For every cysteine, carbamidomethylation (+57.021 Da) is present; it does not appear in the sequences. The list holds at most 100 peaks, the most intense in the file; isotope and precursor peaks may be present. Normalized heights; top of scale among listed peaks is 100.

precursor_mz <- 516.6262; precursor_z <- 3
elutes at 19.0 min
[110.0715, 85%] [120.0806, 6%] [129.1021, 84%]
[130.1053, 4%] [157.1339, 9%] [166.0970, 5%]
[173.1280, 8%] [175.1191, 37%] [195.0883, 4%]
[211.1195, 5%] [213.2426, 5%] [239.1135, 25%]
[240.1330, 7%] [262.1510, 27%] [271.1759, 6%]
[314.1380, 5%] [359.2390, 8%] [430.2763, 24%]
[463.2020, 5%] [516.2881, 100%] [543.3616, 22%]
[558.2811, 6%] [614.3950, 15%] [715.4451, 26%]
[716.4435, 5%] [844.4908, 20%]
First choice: HTHSIKETALAAIR
Confidence in the match: confident, 99%
Runners-up: none
PTMs: none | Chemical formula: C67H114N22O20 | Calculated monoisotopic mass: 1546.8580 Da | Precursor error: -0.8 ppm | Intensity explained: 52% | Bonds covered: 9 of 13 | Precursor neutral mass: 1546.857 Da | Order not fixed by the main ion series: H1-T2, H3-S4, I5-K6, A12-I13
Identified fragments: 110.07 = immonium H; 175.12 = y1; 211.12 = a2; 239.11 = b2; 271.18 = y2-NH3; 359.24 = y3; 430.28 = y4; 463.20 = b4; 543.36 = y5; 558.28 = b5-H2O; 614.40 = y6; 715.45 = y7; 716.44 = y7 13C; 844.49 = y8

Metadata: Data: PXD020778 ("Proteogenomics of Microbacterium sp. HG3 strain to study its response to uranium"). The origin of the sample is Microbacterium sp. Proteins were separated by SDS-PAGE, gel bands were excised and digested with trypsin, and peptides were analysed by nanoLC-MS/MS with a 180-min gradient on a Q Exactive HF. Sample details: strain: HG3. Proteins were cut into peptides with trypsin. The instrument was Q Exactive HF.